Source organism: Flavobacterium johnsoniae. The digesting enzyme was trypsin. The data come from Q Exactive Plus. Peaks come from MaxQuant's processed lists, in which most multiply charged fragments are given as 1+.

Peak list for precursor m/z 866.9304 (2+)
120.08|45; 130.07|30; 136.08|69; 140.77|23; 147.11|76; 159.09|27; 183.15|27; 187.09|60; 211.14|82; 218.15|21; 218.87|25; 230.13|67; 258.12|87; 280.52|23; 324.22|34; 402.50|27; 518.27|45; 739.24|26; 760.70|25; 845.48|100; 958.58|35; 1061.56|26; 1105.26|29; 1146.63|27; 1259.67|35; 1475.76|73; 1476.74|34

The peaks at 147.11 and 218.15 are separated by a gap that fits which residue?
The spacing comes out at 71.04. That corresponds to alanine (A), residue mass 71.04.

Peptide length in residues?
Length: 15 residues.

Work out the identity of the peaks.
147.11 y1
218.15 y2
518.27 y4
845.48 y7
958.58 y8
1259.67 y11
1475.76 y13
258.12 b2
230.13 a2
159.09 immonium W

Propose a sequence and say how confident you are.
AWSEDDAITLLNWAK
How sure: confident, 99%
Also possible: n/a

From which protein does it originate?
Beta-glucuronidase (Fjoh_2082, A5FI57), residues 329 to 343.

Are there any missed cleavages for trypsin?
No, none.

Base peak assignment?
The ion y7 accounts for m/z 845.48: the last 7 residues (TLLNWAK), charge 1+.

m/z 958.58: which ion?
m/z 958.58 is y8: the last 8 residues (ITLLNWAK), charge 1+.